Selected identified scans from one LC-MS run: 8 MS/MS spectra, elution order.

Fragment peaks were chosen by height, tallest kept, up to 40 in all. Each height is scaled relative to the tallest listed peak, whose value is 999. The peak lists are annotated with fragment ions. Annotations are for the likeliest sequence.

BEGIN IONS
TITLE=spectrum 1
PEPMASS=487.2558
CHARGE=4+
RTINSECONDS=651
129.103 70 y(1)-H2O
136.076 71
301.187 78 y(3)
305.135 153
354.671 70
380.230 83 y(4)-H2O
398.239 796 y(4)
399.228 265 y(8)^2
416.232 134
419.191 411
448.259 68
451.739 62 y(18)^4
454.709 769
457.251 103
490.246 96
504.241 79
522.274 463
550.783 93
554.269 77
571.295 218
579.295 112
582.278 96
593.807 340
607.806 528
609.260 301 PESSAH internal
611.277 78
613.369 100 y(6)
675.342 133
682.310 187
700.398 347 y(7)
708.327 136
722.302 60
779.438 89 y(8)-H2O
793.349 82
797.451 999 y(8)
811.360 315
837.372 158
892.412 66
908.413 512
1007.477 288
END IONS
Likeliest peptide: AAPESSAHVEAVPSSKPPGK
Posterior probability: 0.90

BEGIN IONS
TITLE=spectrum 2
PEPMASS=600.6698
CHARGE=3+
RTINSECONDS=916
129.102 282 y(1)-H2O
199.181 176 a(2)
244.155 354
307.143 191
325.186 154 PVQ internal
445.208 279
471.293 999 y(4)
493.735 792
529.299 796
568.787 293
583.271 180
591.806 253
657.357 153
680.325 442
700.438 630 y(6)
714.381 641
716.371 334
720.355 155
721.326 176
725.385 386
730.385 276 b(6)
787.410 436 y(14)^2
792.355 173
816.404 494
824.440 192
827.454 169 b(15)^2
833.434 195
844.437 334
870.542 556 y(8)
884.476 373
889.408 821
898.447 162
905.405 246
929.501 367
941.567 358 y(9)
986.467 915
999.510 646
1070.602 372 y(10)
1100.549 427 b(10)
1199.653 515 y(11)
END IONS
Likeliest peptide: ILDKMEEAGLTKPVQK
Posterior probability: 0.99
Probable second peptide in the scan: VTDGLGQPIDGK [z=2] - y(5) 529.299, y(6) 657.357, y(7) 714.381, y(9) 884.476, y(10) 999.510

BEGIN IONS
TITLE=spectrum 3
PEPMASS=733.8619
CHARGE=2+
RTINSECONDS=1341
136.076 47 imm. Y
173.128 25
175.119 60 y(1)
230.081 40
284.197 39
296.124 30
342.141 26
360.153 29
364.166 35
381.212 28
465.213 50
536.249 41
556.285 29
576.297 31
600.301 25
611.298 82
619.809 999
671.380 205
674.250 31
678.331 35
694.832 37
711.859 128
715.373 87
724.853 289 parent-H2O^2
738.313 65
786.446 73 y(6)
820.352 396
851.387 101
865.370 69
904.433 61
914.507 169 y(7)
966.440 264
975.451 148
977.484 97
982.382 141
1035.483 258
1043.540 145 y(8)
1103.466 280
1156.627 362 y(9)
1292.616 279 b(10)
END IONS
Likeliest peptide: YM(ox)LEQQQILER
Posterior probability: 0.98

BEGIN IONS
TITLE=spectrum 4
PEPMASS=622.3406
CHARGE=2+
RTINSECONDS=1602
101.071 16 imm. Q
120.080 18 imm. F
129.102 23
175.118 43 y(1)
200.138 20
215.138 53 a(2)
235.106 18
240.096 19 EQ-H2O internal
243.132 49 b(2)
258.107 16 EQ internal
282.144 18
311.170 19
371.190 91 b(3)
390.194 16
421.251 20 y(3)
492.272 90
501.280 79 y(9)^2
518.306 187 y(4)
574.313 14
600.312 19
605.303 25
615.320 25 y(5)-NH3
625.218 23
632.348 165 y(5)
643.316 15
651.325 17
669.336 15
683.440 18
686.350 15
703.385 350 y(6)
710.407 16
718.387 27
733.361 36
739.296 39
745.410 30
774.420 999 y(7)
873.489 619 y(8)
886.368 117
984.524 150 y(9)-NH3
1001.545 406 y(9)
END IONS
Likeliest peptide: LEQVAANPFVR
Posterior probability: 0.99

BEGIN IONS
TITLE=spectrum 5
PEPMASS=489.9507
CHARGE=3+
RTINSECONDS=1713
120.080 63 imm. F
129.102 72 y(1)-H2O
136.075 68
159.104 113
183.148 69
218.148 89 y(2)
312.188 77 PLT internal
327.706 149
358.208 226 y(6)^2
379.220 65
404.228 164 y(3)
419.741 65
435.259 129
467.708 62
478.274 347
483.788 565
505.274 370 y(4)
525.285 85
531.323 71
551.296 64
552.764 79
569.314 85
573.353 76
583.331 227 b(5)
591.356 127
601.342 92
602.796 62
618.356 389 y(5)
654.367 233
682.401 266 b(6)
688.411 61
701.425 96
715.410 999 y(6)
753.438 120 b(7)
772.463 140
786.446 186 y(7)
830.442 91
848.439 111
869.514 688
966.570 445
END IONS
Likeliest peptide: KHFLGVAPLTWAK
Posterior probability: 0.99

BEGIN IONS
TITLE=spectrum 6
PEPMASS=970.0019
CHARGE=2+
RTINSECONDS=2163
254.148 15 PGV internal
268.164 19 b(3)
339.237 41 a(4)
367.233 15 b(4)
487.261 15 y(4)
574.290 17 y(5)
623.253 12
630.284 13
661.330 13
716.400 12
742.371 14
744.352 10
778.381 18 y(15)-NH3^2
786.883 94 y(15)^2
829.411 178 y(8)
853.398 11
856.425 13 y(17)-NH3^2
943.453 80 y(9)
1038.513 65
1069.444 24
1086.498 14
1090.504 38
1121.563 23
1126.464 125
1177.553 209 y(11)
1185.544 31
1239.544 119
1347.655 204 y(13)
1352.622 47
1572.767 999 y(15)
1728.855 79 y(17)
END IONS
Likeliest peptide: LPGVPQGLSFNPASSPQSR
Posterior probability: 0.99

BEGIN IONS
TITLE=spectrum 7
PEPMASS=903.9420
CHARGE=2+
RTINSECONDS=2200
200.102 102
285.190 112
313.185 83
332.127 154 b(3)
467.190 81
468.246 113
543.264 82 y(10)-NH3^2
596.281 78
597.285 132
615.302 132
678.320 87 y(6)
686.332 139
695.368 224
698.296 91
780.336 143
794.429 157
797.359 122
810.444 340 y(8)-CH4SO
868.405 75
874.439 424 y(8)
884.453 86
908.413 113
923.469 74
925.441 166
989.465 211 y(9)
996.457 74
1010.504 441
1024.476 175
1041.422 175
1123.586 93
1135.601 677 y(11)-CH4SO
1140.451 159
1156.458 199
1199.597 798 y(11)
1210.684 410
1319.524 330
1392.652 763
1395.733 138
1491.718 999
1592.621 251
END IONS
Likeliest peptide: EMAYIPLDPVM(ox)QAQGK
Posterior probability: 0.90

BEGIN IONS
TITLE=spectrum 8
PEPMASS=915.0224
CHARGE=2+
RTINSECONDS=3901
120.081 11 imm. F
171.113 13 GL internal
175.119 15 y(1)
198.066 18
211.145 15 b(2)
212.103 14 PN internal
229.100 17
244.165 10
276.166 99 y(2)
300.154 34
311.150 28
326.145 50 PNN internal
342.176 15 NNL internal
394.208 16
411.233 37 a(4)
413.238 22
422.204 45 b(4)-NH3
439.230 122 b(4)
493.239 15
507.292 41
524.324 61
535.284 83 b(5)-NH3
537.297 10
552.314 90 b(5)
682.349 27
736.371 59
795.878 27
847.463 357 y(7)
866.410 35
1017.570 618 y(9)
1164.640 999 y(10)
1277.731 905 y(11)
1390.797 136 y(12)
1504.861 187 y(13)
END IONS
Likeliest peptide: LPNNLLFGLPIVFDTR
Posterior probability: 0.99

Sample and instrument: The analysed material came from Polytomella sp. SAG 198.80. The study asks which metabolic pathways let the non-photosynthetic green alga Polytomella sp. assimilate butyrate, a volatile fatty acid found in dark fermentation effluents. Cells were grown on acetate or butyrate at 1 gC/L, sampled in exponential phase and compared by label-free quantitative proteomics, with three biological replicates per carbon source. Sample conditions: strain: SAG 198.80; material: cells; medium: HAP medium with acetate (1 gC/L); time: exponential growth phase. Protease: trypsin. Instrument: Q Exactive HF.